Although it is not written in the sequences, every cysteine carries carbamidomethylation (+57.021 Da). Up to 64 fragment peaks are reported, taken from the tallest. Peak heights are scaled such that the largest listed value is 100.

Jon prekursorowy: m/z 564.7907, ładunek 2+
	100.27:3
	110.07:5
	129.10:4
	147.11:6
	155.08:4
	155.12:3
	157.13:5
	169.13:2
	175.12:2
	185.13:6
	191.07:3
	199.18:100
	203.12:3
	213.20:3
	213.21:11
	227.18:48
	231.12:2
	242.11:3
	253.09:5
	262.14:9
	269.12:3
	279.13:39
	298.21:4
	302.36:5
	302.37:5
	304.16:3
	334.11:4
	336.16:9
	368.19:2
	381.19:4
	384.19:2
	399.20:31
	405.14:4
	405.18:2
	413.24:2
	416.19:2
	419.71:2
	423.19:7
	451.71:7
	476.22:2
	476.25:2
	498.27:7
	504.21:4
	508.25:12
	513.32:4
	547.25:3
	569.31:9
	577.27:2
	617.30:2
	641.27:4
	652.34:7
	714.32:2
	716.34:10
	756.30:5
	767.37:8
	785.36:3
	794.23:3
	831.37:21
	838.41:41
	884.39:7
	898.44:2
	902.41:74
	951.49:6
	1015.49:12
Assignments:
199.18: a2
902.41: y8
227.18: b2
838.41: y8-CH4SO
399.20: y3
831.37: y7
508.25: y9²⁺
1015.49: y9
716.34: y6
569.31: y5
262.14: y2
767.37: y7-CH4SO
884.39: y8-H2O
451.71: y8²⁺
498.27: y4
652.34: y6-CH4SO
951.49: y9-CH4SO
147.11: y1
185.13: int(LA)
253.09: int(HD)
157.13: int(LA-CO)
110.07: H immonium
381.19: y3-H2O
129.10: y1-H2O
334.11: int(ADM(+15.99))
298.21: b3
405.14: int(ADM(+15.99)A)
416.19: y7²⁺
384.19: y7-CH4SO²⁺
476.25: y9-CH4SO²⁺
419.71: y8-CH4SO²⁺
413.24: b4
Call: ILADM(+15.99)AVHDK (99%)
Chemical formula: C48H81N13O16S
Precursor error: +2.1 ppm
Intensity explained: 76%
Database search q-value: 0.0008
Protein's organism: Legionella pneumophila
Stretches of unproven order: none

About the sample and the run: Organism: Legionella pneumophila. The enzyme used for digestion was trypsin. Acquisition: HCD on Q Exactive.